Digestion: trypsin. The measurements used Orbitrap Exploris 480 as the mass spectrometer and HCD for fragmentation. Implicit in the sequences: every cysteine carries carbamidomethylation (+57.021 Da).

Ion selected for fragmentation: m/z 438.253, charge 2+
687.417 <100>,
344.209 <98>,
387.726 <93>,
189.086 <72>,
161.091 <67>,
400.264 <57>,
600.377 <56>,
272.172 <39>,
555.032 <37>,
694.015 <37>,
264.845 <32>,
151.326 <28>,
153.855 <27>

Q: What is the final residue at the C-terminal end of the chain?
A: That is arginine (R).

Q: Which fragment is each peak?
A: {"y2 +PR": 272.172, "y3 +K": 400.264, "y5 +TV": 600.377, "y6 +S": 687.417, "y6++": 344.209, "y7++ +S": 387.726, "b2 +TS": 189.086, "a2": 161.091}

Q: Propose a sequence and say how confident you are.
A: TSSTVKPR, confident

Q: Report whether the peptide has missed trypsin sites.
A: Missed cleavages: none.

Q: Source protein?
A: Eukaryotic translation initiation factor 4E-3 (ife-3, O61955), residues 205 to 212.

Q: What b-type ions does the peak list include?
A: b2.

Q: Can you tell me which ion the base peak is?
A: m/z 687.417 is assigned as y6, that is, the last 6 residues (STVKPR), charge 1+.